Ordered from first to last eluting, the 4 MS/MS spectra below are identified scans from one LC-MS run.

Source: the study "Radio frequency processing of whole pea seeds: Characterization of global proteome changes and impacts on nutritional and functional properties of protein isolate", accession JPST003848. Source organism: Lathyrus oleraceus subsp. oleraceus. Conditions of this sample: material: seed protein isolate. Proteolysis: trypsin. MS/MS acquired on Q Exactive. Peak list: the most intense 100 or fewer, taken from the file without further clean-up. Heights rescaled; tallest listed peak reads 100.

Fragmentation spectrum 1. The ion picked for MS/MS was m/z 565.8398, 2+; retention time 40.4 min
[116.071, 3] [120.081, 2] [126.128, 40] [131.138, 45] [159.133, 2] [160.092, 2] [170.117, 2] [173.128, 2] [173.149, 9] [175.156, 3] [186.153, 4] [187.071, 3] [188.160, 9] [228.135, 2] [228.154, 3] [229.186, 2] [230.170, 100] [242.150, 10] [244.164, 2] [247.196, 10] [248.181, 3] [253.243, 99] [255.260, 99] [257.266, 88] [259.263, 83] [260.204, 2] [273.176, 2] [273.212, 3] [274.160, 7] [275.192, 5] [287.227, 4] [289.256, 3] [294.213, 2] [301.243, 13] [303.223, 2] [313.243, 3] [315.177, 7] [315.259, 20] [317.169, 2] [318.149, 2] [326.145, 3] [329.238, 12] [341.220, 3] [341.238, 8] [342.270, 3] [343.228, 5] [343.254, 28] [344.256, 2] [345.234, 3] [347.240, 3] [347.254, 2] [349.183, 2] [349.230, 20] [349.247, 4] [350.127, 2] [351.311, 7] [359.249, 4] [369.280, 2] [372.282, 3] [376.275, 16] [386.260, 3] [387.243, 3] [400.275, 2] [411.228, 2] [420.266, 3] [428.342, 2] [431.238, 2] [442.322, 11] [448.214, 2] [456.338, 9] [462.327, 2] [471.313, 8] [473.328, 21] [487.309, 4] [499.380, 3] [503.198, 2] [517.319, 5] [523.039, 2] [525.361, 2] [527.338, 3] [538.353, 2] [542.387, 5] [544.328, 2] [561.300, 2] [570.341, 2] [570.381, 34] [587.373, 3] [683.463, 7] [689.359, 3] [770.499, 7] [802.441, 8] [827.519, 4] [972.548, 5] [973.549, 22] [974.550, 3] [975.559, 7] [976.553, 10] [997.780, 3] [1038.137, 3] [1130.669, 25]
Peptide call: [TMT6plex]-VLQISGER [90%]
Matched intensity: 29%
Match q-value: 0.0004
Order not fixed by the main ion series: E7-R8
Peak annotations: reporter ion 126.128, reporter ion 131.138, tag ion 230.170, a1 301.243, b1 329.238, b2 442.322, y4 448.214, a3 542.387, y5 561.300, b3 570.381, b4 683.463, y6 689.359, b5 770.499, y7 802.441, b6 827.519, precursor 1130.669

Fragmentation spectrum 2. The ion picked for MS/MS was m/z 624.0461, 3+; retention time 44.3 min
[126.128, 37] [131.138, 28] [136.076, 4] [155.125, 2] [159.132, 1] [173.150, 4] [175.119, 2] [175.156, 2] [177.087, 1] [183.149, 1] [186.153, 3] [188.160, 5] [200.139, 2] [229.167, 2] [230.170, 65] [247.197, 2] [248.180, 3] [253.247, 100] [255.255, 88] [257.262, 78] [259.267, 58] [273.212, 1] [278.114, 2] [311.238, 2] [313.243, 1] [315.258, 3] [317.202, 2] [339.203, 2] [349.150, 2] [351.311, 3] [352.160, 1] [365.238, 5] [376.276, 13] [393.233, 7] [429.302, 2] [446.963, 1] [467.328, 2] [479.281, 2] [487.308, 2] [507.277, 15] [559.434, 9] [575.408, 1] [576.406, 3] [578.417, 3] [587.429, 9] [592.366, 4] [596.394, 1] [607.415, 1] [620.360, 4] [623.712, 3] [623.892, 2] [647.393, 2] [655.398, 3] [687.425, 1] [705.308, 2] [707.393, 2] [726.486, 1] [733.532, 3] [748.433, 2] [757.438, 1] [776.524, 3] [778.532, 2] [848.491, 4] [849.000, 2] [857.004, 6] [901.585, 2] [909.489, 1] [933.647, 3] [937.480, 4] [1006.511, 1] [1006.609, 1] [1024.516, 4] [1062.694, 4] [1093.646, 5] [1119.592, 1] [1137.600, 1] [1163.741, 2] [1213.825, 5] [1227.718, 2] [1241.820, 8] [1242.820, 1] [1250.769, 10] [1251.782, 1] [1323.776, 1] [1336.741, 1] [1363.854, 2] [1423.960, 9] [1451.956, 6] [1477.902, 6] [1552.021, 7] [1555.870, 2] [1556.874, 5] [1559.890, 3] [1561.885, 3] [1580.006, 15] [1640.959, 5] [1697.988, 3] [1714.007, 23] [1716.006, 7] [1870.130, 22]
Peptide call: [TMT6plex]-YNISTESIK[TMT6plex]K[TMT6plex] [90%]
Matched intensity: 31%
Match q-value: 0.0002
Taxon: Pisum sativum
Order not fixed by the main ion series: none
Peak annotations: reporter ion 126.128, reporter ion 131.138, Y immonium 136.076, tag ion 230.170, a1 365.238, y1 376.276, b1 393.233, y4 2+ 467.328, a2 479.281, b2 507.277, a3 592.366, b3 620.360, b4 707.393, y2 733.532, a6 909.489, y4 933.647, b6 937.480, b7-H2O 1006.511, b7 1024.516, y5 1062.694, b8-H2O 1119.592, b8 1137.600, y6 1163.741, y7 1250.769, y7 isotope 1251.782, y8 1363.854, y9 1477.902, precursor 1870.130

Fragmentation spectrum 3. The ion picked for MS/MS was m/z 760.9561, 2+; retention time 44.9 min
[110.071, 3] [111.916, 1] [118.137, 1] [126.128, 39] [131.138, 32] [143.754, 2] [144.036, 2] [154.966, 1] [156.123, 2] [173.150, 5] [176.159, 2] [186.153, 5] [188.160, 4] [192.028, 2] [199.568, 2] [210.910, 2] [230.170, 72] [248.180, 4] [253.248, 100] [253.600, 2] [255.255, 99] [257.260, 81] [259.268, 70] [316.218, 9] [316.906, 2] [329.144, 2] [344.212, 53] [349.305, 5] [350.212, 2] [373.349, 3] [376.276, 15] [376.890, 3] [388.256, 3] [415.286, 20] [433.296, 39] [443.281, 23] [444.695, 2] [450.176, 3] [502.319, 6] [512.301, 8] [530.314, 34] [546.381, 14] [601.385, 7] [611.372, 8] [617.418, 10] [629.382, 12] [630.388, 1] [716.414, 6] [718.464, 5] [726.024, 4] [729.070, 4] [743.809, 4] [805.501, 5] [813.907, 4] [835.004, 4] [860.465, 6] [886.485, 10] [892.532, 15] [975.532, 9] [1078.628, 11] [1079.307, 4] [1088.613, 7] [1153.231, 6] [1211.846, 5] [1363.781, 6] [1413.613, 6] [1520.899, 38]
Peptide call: [TMT6plex]-NVSVSSTALGK[TMT6plex] [99%]
Matched intensity: 52%
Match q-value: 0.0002
Taxon: Pisum sativum
Order not fixed by the main ion series: none
Peak annotations: reporter ion 126.128, reporter ion 131.138, tag ion 230.170, a1 316.218, b1 344.212, y1 376.276, a2 415.286, y2 433.296, b2 443.281, a3 502.319, b3-H2O 512.301, b3 530.314, y3 546.381, a4 601.385, b4-H2O 611.372, y4 617.418, b4 629.382, b4 isotope 630.388, b5 716.414, y5 718.464, y6 805.501, b7-H2O 886.485, y7 892.532, b8 975.532, y9 1078.628, b9 1088.613, precursor 1520.899

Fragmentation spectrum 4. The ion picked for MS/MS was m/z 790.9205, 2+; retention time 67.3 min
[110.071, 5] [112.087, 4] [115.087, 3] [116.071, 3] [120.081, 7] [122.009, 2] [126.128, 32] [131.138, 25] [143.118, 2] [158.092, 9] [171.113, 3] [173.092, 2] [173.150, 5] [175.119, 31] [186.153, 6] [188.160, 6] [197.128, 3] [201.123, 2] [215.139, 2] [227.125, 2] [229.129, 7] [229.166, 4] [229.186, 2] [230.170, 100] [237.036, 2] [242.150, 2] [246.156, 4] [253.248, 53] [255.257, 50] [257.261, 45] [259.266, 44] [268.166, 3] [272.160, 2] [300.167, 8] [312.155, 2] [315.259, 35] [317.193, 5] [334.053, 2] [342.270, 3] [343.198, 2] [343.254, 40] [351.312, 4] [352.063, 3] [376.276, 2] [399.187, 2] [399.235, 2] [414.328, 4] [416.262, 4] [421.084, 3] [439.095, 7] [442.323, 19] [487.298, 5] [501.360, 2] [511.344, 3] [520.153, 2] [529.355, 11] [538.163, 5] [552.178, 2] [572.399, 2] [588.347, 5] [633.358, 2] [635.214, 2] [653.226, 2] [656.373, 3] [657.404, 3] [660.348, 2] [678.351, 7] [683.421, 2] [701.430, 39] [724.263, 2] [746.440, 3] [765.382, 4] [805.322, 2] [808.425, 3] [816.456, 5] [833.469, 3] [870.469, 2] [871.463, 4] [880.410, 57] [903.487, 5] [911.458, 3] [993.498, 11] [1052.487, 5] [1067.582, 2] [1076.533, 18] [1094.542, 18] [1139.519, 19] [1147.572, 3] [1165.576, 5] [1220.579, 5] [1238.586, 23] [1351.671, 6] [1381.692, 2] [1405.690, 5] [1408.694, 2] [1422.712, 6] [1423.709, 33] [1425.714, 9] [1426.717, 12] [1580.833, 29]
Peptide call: [+229.1629]-IVSC[+45.9877]SDITAVAAR [90%]
Taxon: Pisum sativum
Peak annotations: R-NH3 immonium 112.087, reporter ion 126.128, reporter ion 131.138, int(AV-CO) 143.118, y1-NH3 158.092, int(AV) 171.113, int(TA) 173.092, y1 175.119, int(IT-H2O) 197.128, int(IT) 215.139, y2-NH3 229.129, tag ion 230.170, int(SC[+45.9877]) 237.036, int(AVA) 242.150, y2 246.156, int(TAV) 272.160, y3-NH3 300.167, a1 315.259, y3 317.193, int(C[+45.9877]SD-H2O) 334.053, int(TAVA) 343.198, b1 343.254, int(C[+45.9877]SD) 352.063, y4-NH3 399.235, a2 414.328, y4 416.262, int(SC[+45.9877]SD) 439.095, b2 442.323, y5 487.298, a3 501.360, b3-H2O 511.344, b3 529.355, y6 588.347, b4 678.351, y7-H2O 683.421, y7 701.430, b5 765.382, y8 816.456, b6 880.410, y9 903.487, b7 993.498, y10 1052.487, b8-H2O 1076.533, b8 1094.542, y11 1139.519, b9-H2O 1147.572, b9 1165.576, y12-H2O 1220.579, y12 1238.586, precursor 1580.833